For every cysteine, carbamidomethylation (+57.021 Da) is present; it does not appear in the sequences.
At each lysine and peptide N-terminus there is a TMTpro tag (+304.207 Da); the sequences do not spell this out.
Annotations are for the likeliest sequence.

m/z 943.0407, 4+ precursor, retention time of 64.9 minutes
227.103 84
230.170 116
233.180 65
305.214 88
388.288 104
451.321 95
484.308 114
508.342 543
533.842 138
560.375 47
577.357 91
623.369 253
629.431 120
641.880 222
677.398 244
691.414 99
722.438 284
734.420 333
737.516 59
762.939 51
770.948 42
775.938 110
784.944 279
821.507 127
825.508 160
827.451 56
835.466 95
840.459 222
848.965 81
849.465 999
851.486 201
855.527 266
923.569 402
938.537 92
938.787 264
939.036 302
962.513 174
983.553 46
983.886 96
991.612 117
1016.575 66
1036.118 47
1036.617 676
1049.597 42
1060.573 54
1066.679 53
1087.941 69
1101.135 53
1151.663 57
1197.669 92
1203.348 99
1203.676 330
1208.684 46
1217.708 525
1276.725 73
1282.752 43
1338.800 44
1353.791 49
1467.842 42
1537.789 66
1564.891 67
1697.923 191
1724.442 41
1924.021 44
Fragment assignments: {"227.10": "int EP", "305.21": "tag ion", "451.32": "y1", "484.31": "b3++", "508.34": "y2", "533.84": "b4++", "577.36": "b5++", "623.37": "y3", "629.43": "int PVK", "641.88": "b6++", "677.40": "b7++", "691.41": "y14+++", "722.44": "y4", "734.42": "b8++", "737.52": "b1", "775.94": "b9-H2O++", "784.94": "b9++", "821.51": "y5", "825.51": "y10++", "840.46": "b10-H2O++", "849.47": "b10++", "851.49": "b15+++", "855.53": "int PEPVK", "923.57": "y12++", "938.54": "prec-H2O++++", "938.79": "prec-NH3++++", "939.04": "prec-NH3++++ 13C", "962.51": "b12++", "983.55": "b19+++", "983.89": "b19+++ 13C", "991.61": "y7", "1016.58": "b20+++", "1036.62": "y14++", "1049.60": "b21+++", "1060.57": "b14++", "1066.68": "b4", "1087.94": "b22+++", "1101.14": "y15++", "1151.66": "y16++", "1208.68": "y17++", "1217.71": "y9", "1276.73": "b15++", "1282.75": "b6", "1353.79": "b7", "1467.84": "b8", "1564.89": "b21-H2O++", "1697.92": "b10", "1924.02": "b12"}
Suggested sequence: KTEVSEANTEPEPVKPEGLVVN[Deamidated]GK 99%
Molecular formula: C142[13C]28H282N32[15N]8O53; Explained intensity: 86%; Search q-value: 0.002; Source protein: Beta-adducin (Add2, Q9QYB8); Protein positions: 628-651; Measured neutral mass: 3768.134 Da; Residues whose order the peaks leave open: T2-E3, P11-E12, P13-V14, P16-E17, G18-L19

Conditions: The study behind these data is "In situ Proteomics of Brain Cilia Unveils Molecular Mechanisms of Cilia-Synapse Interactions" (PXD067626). Material from Mus musculus was analysed. Recorded for this sample: extract: streptavidin-enriched biotinylated proteins; fraction: fraction 5. The peptides come from proteins digested with trypsin. Peptide fragmentation: HCD.